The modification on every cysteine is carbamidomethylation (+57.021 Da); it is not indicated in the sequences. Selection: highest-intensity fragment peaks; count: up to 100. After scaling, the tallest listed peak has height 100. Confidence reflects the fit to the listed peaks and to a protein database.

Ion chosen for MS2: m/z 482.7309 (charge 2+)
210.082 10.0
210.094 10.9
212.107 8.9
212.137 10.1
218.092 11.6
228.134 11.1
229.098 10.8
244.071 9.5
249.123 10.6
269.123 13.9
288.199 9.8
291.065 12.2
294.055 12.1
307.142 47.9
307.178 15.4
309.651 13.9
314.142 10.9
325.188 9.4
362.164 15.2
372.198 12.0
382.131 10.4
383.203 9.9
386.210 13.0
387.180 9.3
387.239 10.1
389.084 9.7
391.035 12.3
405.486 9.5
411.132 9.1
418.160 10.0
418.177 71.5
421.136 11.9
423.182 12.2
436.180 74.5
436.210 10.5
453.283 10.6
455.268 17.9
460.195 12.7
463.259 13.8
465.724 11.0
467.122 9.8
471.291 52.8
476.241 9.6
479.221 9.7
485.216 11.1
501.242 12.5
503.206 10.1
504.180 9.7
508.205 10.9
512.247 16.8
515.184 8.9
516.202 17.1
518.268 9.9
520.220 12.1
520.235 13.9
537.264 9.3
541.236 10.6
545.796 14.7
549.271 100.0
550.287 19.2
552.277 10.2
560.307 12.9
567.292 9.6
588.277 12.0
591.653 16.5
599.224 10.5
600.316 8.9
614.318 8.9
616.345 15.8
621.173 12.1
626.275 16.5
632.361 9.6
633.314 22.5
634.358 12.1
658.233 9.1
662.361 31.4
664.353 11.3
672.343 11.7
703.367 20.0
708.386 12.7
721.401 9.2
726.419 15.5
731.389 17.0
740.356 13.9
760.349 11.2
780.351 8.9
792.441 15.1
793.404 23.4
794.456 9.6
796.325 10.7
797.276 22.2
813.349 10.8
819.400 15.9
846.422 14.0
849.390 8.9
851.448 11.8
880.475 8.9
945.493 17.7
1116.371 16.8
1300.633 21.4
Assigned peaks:
ion	m/z
y2	307.14
y3	436.18
y4	549.27
y5	662.36
y6	793.40
y3-H2O	418.18
b5-NH3	512.25
Candidates: {"GNMIIECK": "high"}
Chemical formula: C39H69N11O13S2; Theoretical neutral mass: 963.4518 Da; Mass error: -4.7 ppm; Intensity explained: 24%; Cleavages seen: 5 of 7; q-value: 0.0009; Organism: Schizosaccharomyces pombe; Residues whose order the peaks leave open: G1-N2, C7-K8

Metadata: The sample was prepared from Schizosaccharomyces pombe 927. The study identifies translational activators (Cbp7, Cbp8) and partners controlling Cytb and Cox1 synthesis in fission yeast mitochondria. cMyc-tagged Cbp7, Mrh5 and Ppr4 were immunoprecipitated from mitochondrial extracts, with an untagged wild type as control, and co-purifying proteins were identified by LC-MS/MS. Anti-cMyc immunoprecipitation from mitochondria (Mg2+), short SDS-PAGE migration, Coomassie staining, in-gel trypsin digestion; nanoElute C18 Aurora column 100 min gradient, timsTOF Pro PASEF DDA, m/z 100-1700. Proteins were cut into peptides with trypsin. Spectra from timsTOF Pro.